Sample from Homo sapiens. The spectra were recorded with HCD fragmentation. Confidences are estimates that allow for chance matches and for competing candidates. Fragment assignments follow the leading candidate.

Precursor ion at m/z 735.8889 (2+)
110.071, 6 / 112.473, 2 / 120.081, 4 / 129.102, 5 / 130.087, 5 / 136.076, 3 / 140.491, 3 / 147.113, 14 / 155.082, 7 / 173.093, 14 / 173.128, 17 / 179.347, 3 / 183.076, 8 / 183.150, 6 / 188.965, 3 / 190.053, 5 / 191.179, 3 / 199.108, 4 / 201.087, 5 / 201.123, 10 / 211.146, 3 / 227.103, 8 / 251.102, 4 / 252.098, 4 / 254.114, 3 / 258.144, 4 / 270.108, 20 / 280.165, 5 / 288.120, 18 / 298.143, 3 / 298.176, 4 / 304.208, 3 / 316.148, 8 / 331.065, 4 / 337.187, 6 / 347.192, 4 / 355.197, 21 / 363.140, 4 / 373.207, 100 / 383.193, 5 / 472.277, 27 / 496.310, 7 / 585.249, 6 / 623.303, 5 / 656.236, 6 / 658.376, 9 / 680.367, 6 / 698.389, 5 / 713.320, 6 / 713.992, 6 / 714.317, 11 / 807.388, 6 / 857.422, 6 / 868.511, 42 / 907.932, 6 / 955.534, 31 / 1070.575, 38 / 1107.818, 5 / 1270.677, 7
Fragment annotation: 147.113 y(1), 373.207 y(3), 472.277 y(4), 658.376 y(6), 868.511 y(8), 955.534 y(9), 1070.575 y(10), 1270.677 y(12), 201.087 b(2), 288.120 b(3), 129.102 y(1)-H2O, 130.087 y(1)-NH3, 258.144 y(2)-H2O, 355.197 y(3)-H2O, 183.076 b(2)-H2O, 270.108 b(3)-H2O, 383.193 b(4)-H2O, 585.249 b(6)-H2O, 173.093 a(2), 173.128 int. SL-CO, 199.108 int. PE-CO, 201.123 int. SL, 227.103 int. PE, 280.165 int. SPI-H2O, 298.176 int. SPI, 316.148 int. SLD, 496.310 int. PISVV
First choice: EASLDSPISVVPEK (secure, 99%)
Calculated mass: 1469.7613 Da | Mass error: +1.3 ppm | Protein: Protein FAM221B (FAM221B, A6H8Z2) | Location: 91-104 | Precursor neutral mass: 1469.763 Da | Order not shown by the fragments: E1-A2, P7-I8, S9-V10, P12-E13